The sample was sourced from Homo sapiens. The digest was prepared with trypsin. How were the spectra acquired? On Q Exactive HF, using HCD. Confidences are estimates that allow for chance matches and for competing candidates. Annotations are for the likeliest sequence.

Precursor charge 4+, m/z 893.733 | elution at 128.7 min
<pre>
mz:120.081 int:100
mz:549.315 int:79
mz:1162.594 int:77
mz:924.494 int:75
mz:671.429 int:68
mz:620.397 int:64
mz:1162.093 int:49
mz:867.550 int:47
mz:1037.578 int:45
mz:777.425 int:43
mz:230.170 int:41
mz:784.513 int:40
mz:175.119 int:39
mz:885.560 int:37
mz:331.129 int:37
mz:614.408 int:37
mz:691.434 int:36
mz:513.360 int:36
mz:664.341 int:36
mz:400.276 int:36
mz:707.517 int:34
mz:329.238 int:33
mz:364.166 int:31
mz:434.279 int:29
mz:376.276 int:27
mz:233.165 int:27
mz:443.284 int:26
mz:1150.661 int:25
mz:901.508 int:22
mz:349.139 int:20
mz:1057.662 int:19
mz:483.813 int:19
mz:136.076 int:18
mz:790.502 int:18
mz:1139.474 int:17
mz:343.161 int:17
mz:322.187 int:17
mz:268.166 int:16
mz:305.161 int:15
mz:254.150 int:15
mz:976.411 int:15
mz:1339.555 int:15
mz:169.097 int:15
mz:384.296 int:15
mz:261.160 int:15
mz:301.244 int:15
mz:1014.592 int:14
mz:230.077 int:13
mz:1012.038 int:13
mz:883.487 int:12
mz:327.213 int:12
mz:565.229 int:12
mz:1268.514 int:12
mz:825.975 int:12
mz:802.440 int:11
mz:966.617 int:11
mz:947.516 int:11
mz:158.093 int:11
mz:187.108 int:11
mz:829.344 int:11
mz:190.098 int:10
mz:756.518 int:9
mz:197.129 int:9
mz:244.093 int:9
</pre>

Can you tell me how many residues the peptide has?
Peptide length = 29 residues.

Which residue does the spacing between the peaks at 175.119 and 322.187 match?
The gap equals 147.068 and corresponds to phenylalanine (F), which has a residue mass of 147.068.

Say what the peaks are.
y1 175.119 | y2 322.187 | y4 549.315 | y5 664.341 | y6 777.425 | y7 924.494 | y8 1037.578 | y9 1150.661 | b1 329.238 | b2 400.276 | b3 513.360 | b4 614.408 | b5 671.429 | b6 784.513 | b7 885.560 | b13(2+) 825.975 | b14(2+) 883.487 | b15(2+) 947.516 | b16(2+) 1012.038 | b19(2+) 1162.093 | y1-NH3 158.093 | y2-NH3 305.161 | b7-H2O 867.550 | b8-H2O 966.617 | a1 301.244 | a6 756.518 | int(DN) 230.077 | int(LF-CO) 233.165 | int(DQ) 244.093 | int(LF) 261.160 | int(QDV) 343.161 | imm(F) 120.081 | imm(Y) 136.076 | intact tag 230.170 | b19(2+)+i 1162.594

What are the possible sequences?
[TMT6plex]-VALTGLTVAEYFRDQEGQDVLLFIDNIFR
Conf.: 0.99

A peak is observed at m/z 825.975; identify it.
The ion b13(2+) gives the peak at m/z 825.975; it corresponds to the first 13 residues (VALTGLTVAEYFR), charge 2+.

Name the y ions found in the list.
y1, y2, y4, y5, y6, y7, y8 and y9.

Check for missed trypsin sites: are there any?
Missed after R13; count 1.

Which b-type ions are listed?
b1, b2, b3, b4, b5, b6, b7, b13, b14, b15, b16 and b19.